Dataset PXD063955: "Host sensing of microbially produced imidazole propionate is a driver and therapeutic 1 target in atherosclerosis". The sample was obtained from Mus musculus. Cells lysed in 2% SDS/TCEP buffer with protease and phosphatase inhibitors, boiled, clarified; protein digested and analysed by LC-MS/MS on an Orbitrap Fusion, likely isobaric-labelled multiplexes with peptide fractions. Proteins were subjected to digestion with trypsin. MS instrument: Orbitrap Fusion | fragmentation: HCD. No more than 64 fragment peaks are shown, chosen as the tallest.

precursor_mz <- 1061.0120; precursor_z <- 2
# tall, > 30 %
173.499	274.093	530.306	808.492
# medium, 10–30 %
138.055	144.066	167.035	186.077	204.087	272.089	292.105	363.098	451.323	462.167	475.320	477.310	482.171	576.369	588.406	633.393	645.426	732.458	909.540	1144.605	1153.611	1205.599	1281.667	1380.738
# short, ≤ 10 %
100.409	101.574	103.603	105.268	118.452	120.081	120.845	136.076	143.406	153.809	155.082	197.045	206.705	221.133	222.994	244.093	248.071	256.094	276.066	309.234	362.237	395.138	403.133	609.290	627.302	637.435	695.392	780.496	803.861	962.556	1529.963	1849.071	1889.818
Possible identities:
* [TMTpro]-GILGYTEDQVVSC[Carbamidomethyl]DFN, 0.99
Modifications: a TMTpro tag on the N-terminus and carbamidomethylation on C13
Formula: C86[13C]7H142N20[15N]2O32S
Monoisotopic mass: 2120.0057 Da
Precursor mass error: +1.8 ppm
Matched intensity: 26%
Bonds covered: 9 of 15
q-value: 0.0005
Termini: one end was not made by the enzyme
Stretches of unproven order: E7-D8, V11-N16
Identified fragments:
120.08: immonium F
136.08: immonium Y
362.24: b1
363.10: int. SC[Carbamidomethyl]D
462.17: int. VSC[Carbamidomethyl]D
475.32: b2
588.41: b3
645.43: b4
780.50: a5
808.49: b5
909.54: b6
1153.61: b8
1281.67: b9
1380.74: b10